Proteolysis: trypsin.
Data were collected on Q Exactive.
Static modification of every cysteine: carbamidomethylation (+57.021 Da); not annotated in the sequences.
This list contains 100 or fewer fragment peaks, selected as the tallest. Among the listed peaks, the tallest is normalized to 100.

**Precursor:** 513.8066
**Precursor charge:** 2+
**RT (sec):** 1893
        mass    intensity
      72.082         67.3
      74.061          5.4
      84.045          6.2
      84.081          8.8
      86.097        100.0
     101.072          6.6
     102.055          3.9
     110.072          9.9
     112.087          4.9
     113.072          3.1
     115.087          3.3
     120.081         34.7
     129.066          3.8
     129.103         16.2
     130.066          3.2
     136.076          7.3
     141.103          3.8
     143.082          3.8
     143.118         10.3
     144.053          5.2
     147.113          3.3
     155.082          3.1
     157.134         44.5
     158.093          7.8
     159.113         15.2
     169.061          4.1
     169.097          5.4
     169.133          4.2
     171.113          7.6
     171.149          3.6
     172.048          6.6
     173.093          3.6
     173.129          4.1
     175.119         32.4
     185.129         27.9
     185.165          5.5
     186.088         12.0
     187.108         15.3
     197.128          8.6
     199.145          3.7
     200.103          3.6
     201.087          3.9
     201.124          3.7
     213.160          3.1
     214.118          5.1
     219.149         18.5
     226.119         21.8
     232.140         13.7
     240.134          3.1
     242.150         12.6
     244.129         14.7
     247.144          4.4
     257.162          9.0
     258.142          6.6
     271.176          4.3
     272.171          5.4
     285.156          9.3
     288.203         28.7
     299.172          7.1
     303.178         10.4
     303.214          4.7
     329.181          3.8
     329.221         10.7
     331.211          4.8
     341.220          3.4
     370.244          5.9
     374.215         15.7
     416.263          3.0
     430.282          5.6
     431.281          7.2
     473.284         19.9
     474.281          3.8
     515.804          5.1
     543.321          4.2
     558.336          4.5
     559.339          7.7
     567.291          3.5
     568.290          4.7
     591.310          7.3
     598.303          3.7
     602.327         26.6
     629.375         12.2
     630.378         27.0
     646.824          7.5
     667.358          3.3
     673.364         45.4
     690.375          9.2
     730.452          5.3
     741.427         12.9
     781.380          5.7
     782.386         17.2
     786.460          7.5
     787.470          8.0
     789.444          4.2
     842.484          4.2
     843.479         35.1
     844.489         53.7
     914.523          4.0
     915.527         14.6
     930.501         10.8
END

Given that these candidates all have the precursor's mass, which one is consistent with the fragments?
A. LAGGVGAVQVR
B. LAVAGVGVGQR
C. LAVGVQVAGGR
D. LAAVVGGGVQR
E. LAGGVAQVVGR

LAGGVAQVVGR, option E. Totals of matched b and y ions: 6 for A, 4 for B, 5 for C, 4 for D and 10 for E.

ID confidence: 99%
Peak labels:
72.082  Imm-V
84.045  Imm-Q-NH3
86.097  Imm-L/I
101.072  Imm-Q
112.087  Imm-R-NH3
157.134  a2
158.093  y1-NH3
175.119  y1
185.129  b2
186.088  int AGG
214.118  int GGV
232.140  y2
242.150  b3
271.176  a4
285.156  int AGGV
299.172  b4
331.211  y3
430.282  y4
558.336  y5
629.375  y6
842.484  y9